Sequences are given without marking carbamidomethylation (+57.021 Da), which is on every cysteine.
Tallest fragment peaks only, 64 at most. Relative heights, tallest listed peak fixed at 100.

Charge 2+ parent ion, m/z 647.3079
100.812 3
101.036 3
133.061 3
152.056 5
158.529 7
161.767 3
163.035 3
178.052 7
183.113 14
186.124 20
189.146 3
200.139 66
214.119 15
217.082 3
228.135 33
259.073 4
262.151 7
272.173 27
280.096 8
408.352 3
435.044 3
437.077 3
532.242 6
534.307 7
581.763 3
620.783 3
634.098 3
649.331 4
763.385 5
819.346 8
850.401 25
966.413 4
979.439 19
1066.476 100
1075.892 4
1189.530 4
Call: NLSESNDYVPR
ID confidence: confident, 99%
Elemental formula: C54H84N16O21
Monoisotopic mass: 1292.5997 Da
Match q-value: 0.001
Protein match: tRNA (guanine-N(7)-)-methyltransferase (trmB, P0A8I6)
Position in protein: 200-210
Organism: Escherichia coli
Neutral mass: 1292.601 Da
Order taken from the database: N1-L2, Y8-V9, P10-R11
Fragment assignments: 200.139 = a2, 217.082 = int. SE, 228.135 = b2, 272.173 = y2, 534.307 = y4, 581.763 = y10-NH3²⁺, 649.331 = y5, 763.385 = y6, 850.401 = y7, 979.439 = y8, 1066.476 = y9

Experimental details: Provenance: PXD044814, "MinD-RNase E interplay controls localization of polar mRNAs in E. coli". The analysed material came from Escherichia coli. Recorded for this sample: strain: chi1488 (minicell-producing); material: minicells (cell poles); extract: anti-GFP pull-down of MS2-GFP-bound RNA, on-bead tryptic digest. Digested with trypsin. Measured on Q Exactive Plus. Fragments with a clear isotope pattern were recalculated as singly charged ions.